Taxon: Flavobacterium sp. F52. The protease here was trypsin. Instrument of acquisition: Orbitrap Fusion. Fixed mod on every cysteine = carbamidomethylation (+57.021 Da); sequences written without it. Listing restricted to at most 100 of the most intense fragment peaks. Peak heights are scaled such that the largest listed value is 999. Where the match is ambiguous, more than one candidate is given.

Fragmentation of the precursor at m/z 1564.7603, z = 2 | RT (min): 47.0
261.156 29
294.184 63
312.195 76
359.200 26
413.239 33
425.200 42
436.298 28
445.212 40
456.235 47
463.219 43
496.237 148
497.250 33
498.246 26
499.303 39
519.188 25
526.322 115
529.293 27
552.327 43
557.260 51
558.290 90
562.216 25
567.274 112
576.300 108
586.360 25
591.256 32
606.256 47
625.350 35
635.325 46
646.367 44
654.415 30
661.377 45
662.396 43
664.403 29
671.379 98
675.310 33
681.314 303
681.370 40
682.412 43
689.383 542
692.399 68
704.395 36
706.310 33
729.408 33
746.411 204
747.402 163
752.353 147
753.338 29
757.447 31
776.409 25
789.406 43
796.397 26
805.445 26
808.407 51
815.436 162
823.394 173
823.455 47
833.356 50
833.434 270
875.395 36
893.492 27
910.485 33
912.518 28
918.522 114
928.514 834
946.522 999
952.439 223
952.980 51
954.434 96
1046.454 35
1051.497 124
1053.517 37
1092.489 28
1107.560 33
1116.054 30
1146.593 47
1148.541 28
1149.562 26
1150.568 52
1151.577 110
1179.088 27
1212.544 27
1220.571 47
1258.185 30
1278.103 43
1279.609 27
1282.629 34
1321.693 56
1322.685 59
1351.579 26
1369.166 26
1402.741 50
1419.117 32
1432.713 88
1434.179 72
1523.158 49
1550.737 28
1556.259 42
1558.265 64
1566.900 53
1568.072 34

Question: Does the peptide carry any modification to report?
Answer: None.

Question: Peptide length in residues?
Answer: Number of residues: 30.

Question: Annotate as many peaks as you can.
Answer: 425.200 -> y3, 496.237 -> y4, 567.274 -> y5, 681.314 -> y6, 752.353 -> y7, 823.394 -> y8, 952.439 -> y9, 1051.497 -> y10, 1150.568 -> y11, 1279.609 -> y12, 1550.737 -> y15, 1148.541 -> y22^2, 1220.571 -> y24^2, 1432.713 -> y28^2, 463.219 -> b4, 576.300 -> b5, 689.383 -> b6, 746.411 -> b7, 833.434 -> b8, 946.522 -> b9, 1321.693 -> b12, 445.212 -> b4-H2O, 558.290 -> b5-H2O, 671.379 -> b6-H2O, 815.436 -> b8-H2O, 928.514 -> b9-H2O, 805.445 -> a8, 918.522 -> a9, 1556.259 -> prec-NH3^2, 413.239 -> internal TPTL, 1322.685 -> b12 13C

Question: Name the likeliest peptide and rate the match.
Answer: YTPTLLGSIPFMGEAEAAEVVEAANAAYDK (99%)